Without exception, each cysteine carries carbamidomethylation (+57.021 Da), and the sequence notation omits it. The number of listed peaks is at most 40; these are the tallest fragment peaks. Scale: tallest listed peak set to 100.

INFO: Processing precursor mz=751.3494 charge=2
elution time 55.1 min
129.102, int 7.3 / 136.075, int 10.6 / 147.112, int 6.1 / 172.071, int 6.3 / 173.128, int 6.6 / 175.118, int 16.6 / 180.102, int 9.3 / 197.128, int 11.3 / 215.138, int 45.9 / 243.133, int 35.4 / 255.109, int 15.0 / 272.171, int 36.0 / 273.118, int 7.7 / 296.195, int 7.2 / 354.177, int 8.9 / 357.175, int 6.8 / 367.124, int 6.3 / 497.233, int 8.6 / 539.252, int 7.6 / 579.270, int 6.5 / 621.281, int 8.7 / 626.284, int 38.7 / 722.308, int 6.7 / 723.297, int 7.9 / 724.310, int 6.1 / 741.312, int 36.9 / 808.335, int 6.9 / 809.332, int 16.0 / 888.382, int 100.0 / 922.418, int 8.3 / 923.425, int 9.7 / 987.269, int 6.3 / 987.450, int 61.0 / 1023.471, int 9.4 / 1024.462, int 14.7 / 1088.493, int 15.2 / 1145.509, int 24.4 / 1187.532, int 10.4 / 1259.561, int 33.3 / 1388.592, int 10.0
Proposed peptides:
* LENGTVFDSSYNR: 99%
Elemental formula: C64H96N18O24
Error: -0.2 ppm
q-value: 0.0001
Source protein: peptidylprolyl isomerase (AXG93_4542s1470, A0A176W365)
Species: Marchantia polymorpha
Stretches of unproven order: S10-N12
Annotation: 175.118 y1, 539.252 y4, 626.284 y5, 741.312 y6, 888.382 y7, 987.450 y8, 1088.493 y9, 1145.509 y10, 1259.561 y11, 1388.592 y12, 243.133 b2, 357.175 b3, 723.297 y6-H2O, 621.281 y11-H2O^2, 497.233 b5-H2O, 215.138 a2, 172.071 internal-NG, 255.109 internal-NGT-H2O, 273.118 internal-NGT, 136.075 immonium Y

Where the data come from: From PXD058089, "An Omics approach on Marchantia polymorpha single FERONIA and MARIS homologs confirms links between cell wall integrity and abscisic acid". Material from Marchantia polymorpha was analysed. Experimental condition: run type: fraction series; material: thallus with rhizoids; pooled conditions: Tak-1, Tak-2, Mpfer-1, Mpmri-1; extract: strong cation exchange fractionation; fraction: SCX fraction 7. Protease: trypsin. MS/MS on Q Exactive Plus, fragmentation by HCD.